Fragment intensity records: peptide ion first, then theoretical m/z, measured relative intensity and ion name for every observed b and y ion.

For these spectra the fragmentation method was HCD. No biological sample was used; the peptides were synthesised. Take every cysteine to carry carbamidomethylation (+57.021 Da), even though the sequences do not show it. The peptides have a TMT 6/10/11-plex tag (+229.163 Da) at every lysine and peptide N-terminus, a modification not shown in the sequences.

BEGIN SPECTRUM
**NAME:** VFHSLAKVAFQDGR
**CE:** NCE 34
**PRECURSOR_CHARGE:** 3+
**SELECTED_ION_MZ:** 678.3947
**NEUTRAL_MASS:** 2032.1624
#,M/Z,Intensity,assignment
1,175.119,162,y1
2,232.140,999,y2
3,307.187,27,b3++
4,329.239,270,b1
5,350.703,27,b4++
6,475.226,27,y4
7,476.307,135,b2
8,575.333,27,y8++
9,610.851,81,y9++
10,613.366,108,b3
11,621.392,189,b7++
12,667.393,81,y10++
13,670.926,135,b8++
14,693.331,81,y6
15,700.398,81,b4
16,706.445,108,b9++
17,710.909,135,y11++
18,779.439,135,y12++
19,792.400,54,y7
20,813.482,54,b5
21,844.008,27,b11++
22,852.973,189,y13++
23,884.519,27,b6
24,901.522,459,b12++
25,930.033,81,b13++
END SPECTRUM

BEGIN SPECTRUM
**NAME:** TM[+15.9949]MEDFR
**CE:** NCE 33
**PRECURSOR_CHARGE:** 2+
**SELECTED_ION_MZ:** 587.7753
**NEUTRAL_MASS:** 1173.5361
#,M/Z,Intensity,assignment
1,175.119,80,y1
2,322.187,999,y2
3,331.218,40,b1
4,437.214,20,y3
5,478.253,10,b2
6,738.336,10,b4
7,853.363,160,b5
END SPECTRUM

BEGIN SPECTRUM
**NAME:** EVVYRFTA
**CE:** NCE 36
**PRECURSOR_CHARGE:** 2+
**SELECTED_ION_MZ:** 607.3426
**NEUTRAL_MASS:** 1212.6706
#,M/Z,Intensity,assignment
1,359.213,549,b1
2,458.281,559,b2
3,494.272,80,y4
4,557.350,999,b3
5,657.336,190,y5
6,720.413,969,b4
7,756.404,200,y6
8,855.472,380,y7
END SPECTRUM

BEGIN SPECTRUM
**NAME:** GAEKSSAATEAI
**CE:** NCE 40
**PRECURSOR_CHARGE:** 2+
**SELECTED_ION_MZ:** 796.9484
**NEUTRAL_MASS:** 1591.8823
#,M/Z,Intensity,assignment
1,132.102,100,y1
2,203.139,100,y2
3,287.192,80,b1
4,358.229,90,b2
5,487.271,180,b3
6,509.800,410,b6++
7,545.319,749,b7++
8,580.837,899,b8++
9,631.361,659,b9++
10,695.883,999,b10++
11,731.401,310,b11++
12,844.529,30,b4
13,1018.593,40,b6
14,1089.630,60,b7
15,1106.625,40,y9
16,1160.668,40,b8
17,1235.668,30,y10
18,1261.715,20,b9
19,1306.705,20,y11
20,1390.758,10,b10
END SPECTRUM

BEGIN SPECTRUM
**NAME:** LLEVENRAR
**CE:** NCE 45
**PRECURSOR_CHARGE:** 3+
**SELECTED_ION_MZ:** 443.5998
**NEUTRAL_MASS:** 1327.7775
#,M/Z,Intensity,assignment
1,175.119,559,y1
2,201.632,30,y3++
3,246.156,250,y2
4,258.654,270,y4++
5,323.175,20,y5++
6,343.254,999,b1
7,372.709,80,y6++
8,402.257,20,y3
9,456.338,629,b2
10,493.773,50,y8++
11,516.300,40,y4
12,585.381,529,b3
13,645.343,30,y5
14,684.449,10,b4
15,744.411,20,y6
16,873.454,30,y7
17,986.538,20,y8
END SPECTRUM

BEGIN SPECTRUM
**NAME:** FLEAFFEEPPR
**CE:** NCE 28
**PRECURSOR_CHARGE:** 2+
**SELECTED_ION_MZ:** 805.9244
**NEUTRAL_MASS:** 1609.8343
#,M/Z,Intensity,assignment
1,175.119,60,y1
2,272.172,20,y2
3,369.224,999,y3
4,377.239,220,b1
5,490.323,160,b2
6,498.267,310,y4
7,619.365,210,b3
8,627.310,30,y5
9,690.402,130,b4
10,774.378,60,y6
11,837.471,160,b5
12,921.446,70,y7
13,984.539,80,b6
14,992.484,150,y8
15,1113.582,240,b7
16,1121.526,100,y9
17,1234.610,150,y10
18,1242.624,589,b8
19,1436.730,20,b10
END SPECTRUM

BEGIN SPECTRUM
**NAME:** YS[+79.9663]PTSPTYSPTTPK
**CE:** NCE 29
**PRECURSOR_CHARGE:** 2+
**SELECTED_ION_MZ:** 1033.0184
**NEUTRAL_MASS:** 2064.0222
#,M/Z,Intensity,assignment
1,376.276,80,y1
2,393.234,190,b1
3,473.328,999,y2
4,560.232,290,b2
5,574.376,130,y3
6,610.840,10,y9++
7,654.356,10,y10++
8,675.424,20,y4
9,753.406,10,y12++
10,758.332,20,b4
11,772.477,420,y5
12,845.364,10,b5
13,859.509,220,y6
14,1022.572,60,y7
15,1123.620,20,y8
16,1206.528,10,b8
17,1220.672,290,y9
18,1293.560,20,b9
19,1307.704,70,y10
20,1408.752,10,y11
21,1505.805,280,y12
END SPECTRUM

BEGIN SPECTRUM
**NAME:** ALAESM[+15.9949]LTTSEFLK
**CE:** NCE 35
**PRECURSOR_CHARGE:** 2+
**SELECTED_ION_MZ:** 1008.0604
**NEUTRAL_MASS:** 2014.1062
#,M/Z,Intensity,assignment
1,301.207,692,b1
2,376.276,999,y1
3,414.291,768,b2
4,485.328,615,b3
5,489.360,461,y2
6,614.371,615,b4
7,636.428,461,y3
8,701.403,307,b5
9,765.471,154,y4
10,848.439,154,b6
11,852.503,307,y5
12,953.551,230,y6
13,961.523,77,b7
14,1054.598,230,y7
15,1167.682,154,y8
END SPECTRUM

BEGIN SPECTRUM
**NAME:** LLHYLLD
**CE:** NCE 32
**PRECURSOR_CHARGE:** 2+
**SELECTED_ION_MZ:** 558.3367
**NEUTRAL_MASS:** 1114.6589
#,M/Z,Intensity,assignment
1,247.129,90,y2
2,343.254,40,b1
3,360.213,20,y3
4,378.734,999,b4++
5,435.276,450,b5++
6,456.338,150,b2
7,491.818,70,b6++
8,593.397,579,b3
9,756.461,150,b4
10,869.545,40,b5
END SPECTRUM

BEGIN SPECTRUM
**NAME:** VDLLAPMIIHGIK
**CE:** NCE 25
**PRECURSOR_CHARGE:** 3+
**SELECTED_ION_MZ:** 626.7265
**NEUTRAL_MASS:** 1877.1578
#,M/Z,Intensity,assignment
1,329.239,20,b1
2,342.224,799,y4++
3,376.276,190,y1
4,398.766,220,y5++
5,444.266,60,b2
6,489.360,180,y2
7,546.381,999,y3
8,557.350,20,b3
9,569.354,160,y8++
10,604.873,40,y9++
11,661.415,30,y10++
12,666.899,679,b10++
13,670.434,70,b4
14,683.440,639,y4
15,695.410,270,b11++
16,717.957,90,y11++
17,741.471,390,b5
18,751.952,190,b12++
19,775.471,50,y12++
20,796.524,170,y5
21,909.608,40,y6
22,969.564,270,b7
23,1082.648,300,b8
24,1137.702,20,y8
25,1195.732,410,b9
END SPECTRUM

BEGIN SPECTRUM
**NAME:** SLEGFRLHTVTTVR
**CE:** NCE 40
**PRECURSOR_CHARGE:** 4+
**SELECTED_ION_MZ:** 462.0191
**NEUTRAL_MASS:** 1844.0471
#,M/Z,Intensity,assignment
1,175.119,549,y1
2,274.187,130,y2
3,317.202,400,b1
4,375.235,260,y3
5,390.559,30,b8+++
6,424.242,40,b9+++
7,430.286,370,b2
8,460.264,999,b6++
9,476.283,849,y4
10,516.806,240,b7++
11,559.329,210,b3
12,575.351,240,y5
13,585.335,350,b8++
14,615.359,30,y10++
15,616.350,170,b4
16,635.859,30,b9++
17,643.870,30,y11++
18,676.399,100,y6
19,685.393,20,b10++
20,708.391,10,y12++
21,763.419,120,b5
22,813.458,30,y7
23,919.520,10,b6
24,926.542,30,y8
25,1032.604,30,b7
END SPECTRUM

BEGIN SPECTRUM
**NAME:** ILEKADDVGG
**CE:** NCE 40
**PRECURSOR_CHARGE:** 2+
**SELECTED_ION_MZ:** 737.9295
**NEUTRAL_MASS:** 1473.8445
#,M/Z,Intensity,assignment
1,343.254,460,b1
2,456.338,170,b2
3,507.342,50,b5++
4,564.855,390,b6++
5,585.381,250,b3
6,622.369,999,b7++
7,671.903,40,b8++
8,700.414,40,b9++
9,890.478,70,y7
10,1019.521,40,y8
11,1132.605,100,y9
END SPECTRUM